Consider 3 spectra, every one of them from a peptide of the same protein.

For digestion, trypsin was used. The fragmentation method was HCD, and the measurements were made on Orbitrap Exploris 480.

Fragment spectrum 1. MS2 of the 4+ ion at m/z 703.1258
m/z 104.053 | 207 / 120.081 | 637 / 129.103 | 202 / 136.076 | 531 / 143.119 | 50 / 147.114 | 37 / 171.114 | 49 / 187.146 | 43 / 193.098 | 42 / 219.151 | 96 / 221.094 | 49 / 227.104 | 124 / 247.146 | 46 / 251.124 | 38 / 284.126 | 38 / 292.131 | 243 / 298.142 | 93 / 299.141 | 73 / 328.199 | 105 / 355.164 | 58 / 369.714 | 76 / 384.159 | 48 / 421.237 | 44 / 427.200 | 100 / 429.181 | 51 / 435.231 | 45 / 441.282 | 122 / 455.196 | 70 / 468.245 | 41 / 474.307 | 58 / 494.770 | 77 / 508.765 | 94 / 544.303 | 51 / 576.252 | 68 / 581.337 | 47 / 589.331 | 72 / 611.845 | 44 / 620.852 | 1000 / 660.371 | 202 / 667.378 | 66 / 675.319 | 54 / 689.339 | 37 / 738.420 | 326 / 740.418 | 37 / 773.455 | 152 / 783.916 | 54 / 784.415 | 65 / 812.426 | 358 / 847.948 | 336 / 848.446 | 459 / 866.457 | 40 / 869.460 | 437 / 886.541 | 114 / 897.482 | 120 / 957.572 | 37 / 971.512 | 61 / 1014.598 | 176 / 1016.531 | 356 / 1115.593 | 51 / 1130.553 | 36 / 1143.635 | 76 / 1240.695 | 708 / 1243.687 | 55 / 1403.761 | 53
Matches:
  LKGAAPEAMFVAGYYPEGALIADQAKK [99%]
Matched peaks:
620.852 → y12 2+
1240.695 → y12
120.081 → imm(F)
136.076 → imm(Y)
848.446 → y16 2+ 13C
869.460 → b9
812.426 → y15 2+
1016.531 → b10
847.948 → y16 2+
738.420 → b8
292.131 → internal AGY
104.053 → imm(M)
129.103 → y1-H2O
660.371 → y6
1014.598 → y10
773.455 → y7
227.104 → internal PE
441.282 → b5
897.482 → y17 2+
886.541 → y8
328.199 → internal QAK
219.151 → internal FV-CO
508.765 → b10 2+
298.142 → internal APE
369.714 → b8 2+
1143.635 → y11
589.331 → y5
455.196 → internal AGYY
576.252 → internal PEAMF
667.378 → b7
784.415 → y14 2+ 13C
474.307 → y4
355.164 → internal PEGA
783.916 → y14 2+
675.319 → internal PEAMFV
1403.761 → y13
429.181 → internal PEAM
1115.593 → b11
143.119 → internal VA-CO
171.114 → internal VA
221.094 → internal GY
384.159 → internal GYY
247.146 → internal FV
435.231 → b9 2+
611.845 → y12-H2O 2+
193.098 → internal GY-CO
468.245 → internal PEGAL
284.126 → internal PEG
957.572 → y9
147.114 → y1

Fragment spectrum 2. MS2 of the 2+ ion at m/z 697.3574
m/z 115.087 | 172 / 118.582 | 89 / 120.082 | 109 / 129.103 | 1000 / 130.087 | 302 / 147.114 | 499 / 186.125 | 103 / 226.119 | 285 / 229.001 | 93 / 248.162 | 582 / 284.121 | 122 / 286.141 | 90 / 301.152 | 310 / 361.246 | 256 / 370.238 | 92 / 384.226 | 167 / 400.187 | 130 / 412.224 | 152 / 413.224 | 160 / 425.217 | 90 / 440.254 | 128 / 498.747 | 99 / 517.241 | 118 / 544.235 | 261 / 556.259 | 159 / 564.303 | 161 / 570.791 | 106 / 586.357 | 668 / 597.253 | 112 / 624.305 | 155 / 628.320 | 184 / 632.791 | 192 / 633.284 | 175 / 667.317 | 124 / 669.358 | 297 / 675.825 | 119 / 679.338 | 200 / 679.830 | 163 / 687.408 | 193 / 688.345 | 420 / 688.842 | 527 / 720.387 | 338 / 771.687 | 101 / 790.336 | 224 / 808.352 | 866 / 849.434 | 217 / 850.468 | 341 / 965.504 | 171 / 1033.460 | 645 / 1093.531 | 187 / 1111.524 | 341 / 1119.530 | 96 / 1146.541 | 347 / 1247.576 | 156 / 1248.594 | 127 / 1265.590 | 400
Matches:
  KGDQDYTPQLTK [99%]
Matched peaks:
129.103 → y1-H2O
808.352 → b7
586.357 → y5
1033.460 → b9
248.162 → y2
688.842 → p-NH3 2+
147.114 → y1
688.345 → p-H2O 2+
1265.590 → y11
1146.541 → b10
850.468 → y7
301.152 → b3
130.087 → y1-NH3
226.119 → internal PQ
544.235 → b5
361.246 → y3
790.336 → b7-H2O
687.408 → y6
965.504 → y8
1247.576 → b11
624.305 → b11 2+
440.254 → internal TPQL
1248.594 → y11-NH3
284.121 → b3-NH3
517.241 → b9 2+
186.125 → b2

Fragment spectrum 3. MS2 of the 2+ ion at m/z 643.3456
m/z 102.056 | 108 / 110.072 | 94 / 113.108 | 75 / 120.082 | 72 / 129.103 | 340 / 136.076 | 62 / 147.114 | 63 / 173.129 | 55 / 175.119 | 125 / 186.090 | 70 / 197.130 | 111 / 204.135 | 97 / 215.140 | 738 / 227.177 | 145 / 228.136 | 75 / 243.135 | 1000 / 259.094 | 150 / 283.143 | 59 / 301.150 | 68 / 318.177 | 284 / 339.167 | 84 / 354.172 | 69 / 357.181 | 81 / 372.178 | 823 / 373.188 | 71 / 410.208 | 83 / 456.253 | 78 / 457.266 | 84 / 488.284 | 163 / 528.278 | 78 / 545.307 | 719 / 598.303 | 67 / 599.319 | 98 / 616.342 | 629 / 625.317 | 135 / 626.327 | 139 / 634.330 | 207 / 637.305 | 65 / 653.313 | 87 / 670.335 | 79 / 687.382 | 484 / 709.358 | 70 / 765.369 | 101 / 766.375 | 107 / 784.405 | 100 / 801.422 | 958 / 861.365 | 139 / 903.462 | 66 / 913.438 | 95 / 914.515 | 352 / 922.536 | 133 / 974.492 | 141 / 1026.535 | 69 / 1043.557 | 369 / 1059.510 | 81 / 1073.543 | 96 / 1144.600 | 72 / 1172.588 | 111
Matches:
  LEEINAAGGINGK [99%]
Matched peaks:
243.135 → b2
801.422 → y9
372.178 → b3
215.140 → a2
545.307 → y6
616.342 → y7
687.382 → y8
1043.557 → y11
914.515 → y10
129.103 → y1-H2O
318.177 → y3
634.330 → p-H2O 2+
488.284 → y5
259.094 → internal EE
1172.588 → y12
102.056 → imm(E)
784.405 → y9-NH3
599.319 → y7-NH3
204.135 → y2
653.313 → b6-NH3
339.167 → internal EIN-H2O
357.181 → internal EIN
670.335 → b6
528.278 → y6-NH3
228.136 → internal IN
186.090 → internal NA
354.172 → b3-H2O
1026.535 → y11-NH3
301.150 → y3-NH3
147.114 → y1

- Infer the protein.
  Branched chain amino acid ABC transporter substrate-binding protein (C3Y92_10800, A0A4P6HKD2, Solidesulfovibrio carbinolicus).

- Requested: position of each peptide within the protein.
  LEEINAAGGINGK (59-71), KGDQDYTPQLTK (212-223), LKGAAPEAMFVAGYYPEGALIADQAKK (224-250).

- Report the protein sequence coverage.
  Sequence coverage: 52/388 residues, 13%.